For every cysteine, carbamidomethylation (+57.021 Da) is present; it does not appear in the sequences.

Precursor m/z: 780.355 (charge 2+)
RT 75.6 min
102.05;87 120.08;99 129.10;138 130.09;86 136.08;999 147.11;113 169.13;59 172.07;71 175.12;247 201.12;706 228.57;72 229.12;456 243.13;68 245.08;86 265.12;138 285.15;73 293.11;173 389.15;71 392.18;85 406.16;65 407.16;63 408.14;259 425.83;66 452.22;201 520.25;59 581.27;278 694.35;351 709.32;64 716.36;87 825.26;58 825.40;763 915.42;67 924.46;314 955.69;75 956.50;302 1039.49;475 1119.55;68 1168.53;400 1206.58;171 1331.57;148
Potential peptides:
1. DLYEDVMLENYR - very strong
Modified residues: none; Molecular formula: C68H102N16O24S; Monoisotopic mass: 1558.6974 Da; Share of listed intensity explained: 75%; Source protein: Zinc finger protein 667 (ZNF667, Q5HYK9); Protein positions: 37-48; Organism: Homo sapiens; Precursor neutral mass: 1558.695 Da
Annotation:
y1 175.12
y3 452.22
y4 581.27
y5 694.35
y6 825.40
y7 924.46
y8 1039.49
y8^2 520.25
y9 1168.53
b2 229.12
b3 392.18
a2 201.12
internal-LE 243.13
internal-ED 245.08
internal-YE-CO 265.12
internal-YE 293.11
internal-YED 408.14
Imm-E 102.05
Imm-Y 136.08

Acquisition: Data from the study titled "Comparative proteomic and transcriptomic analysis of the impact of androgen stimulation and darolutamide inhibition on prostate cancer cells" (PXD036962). Sample species: Homo sapiens. Sample conditions: strain: VCaP; material: prostate cancer cell line. Digestion of the proteins employed trypsin. Precursors were fragmented using HCD; instrument: Q Exactive Plus.